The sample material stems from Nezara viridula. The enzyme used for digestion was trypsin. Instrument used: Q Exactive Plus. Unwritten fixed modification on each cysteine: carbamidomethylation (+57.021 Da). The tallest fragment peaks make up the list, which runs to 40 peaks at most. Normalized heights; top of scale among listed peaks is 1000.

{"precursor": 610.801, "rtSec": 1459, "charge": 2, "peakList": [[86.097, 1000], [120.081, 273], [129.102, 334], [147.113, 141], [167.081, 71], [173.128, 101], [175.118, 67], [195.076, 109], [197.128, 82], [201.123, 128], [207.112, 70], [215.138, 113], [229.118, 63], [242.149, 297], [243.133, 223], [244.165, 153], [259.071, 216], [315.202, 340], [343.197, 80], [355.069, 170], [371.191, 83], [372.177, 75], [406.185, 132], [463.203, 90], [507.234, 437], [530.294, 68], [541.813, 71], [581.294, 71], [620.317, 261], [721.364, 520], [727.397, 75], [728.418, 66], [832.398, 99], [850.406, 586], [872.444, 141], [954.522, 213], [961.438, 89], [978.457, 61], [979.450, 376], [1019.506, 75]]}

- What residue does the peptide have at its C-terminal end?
  Arginine, written R.

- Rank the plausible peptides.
  GALEETITCAR (near certain)

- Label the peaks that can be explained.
  86.10 immonium L/I
850.41 y7
721.36 y6
507.23 y4
979.45 y8
242.15 b3
620.32 y5
243.13 int. LE
406.19 y3
215.14 int. TI
832.40 y7-H2O
961.44 y8-H2O
371.19 b4
197.13 int. TI-H2O
343.20 a4
372.18 int. LEE
175.12 y1